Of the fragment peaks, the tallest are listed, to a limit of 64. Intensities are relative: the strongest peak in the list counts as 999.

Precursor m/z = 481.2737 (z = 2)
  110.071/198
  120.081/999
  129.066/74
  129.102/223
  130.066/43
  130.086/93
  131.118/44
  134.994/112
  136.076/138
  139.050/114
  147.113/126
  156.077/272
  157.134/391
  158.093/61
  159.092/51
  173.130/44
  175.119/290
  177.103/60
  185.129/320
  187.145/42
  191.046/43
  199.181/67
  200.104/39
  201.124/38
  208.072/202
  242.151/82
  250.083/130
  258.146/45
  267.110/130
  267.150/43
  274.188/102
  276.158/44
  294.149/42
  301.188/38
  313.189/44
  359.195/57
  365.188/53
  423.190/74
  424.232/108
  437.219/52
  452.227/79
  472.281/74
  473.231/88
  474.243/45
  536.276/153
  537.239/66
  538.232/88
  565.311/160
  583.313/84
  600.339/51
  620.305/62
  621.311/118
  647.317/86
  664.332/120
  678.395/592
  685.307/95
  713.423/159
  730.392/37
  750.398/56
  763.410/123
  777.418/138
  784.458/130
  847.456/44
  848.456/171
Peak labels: 175.119 -> y1, 536.276 -> y4, 664.332 -> y5, 777.418 -> y6, 848.456 -> y7, 185.129 -> b2, 158.093 -> y1-NH3, 647.317 -> y5-NH3, 157.134 -> a2, 120.081 -> imm F
Peptide: LALQFVDR 0.90
Modifications: none; Chemical formula: C44H72N12O12; Monoisotopic mass: 960.5393 Da; Precursor mass error: -6.7 ppm; Backbone bonds with an ion: 5 of 7; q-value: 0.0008; Source protein: Zinc finger FYVE domain-containing protein 26 (ZFYVE26, Q68DK2); Residues: 1477-1484; Precursor neutral mass: 960.533 Da

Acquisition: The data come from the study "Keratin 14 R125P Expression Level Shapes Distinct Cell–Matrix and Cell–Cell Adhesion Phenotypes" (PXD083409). The sample originates from Homo sapiens. Experimental condition: material: integrin adhesion complexes from keratinocytes; time: 72 h culture; extract: DTBP-crosslinked integrin adhesion complex isolation, in-gel trypsin digestion. The digestion used trypsin. Instrument = Q Exactive HF.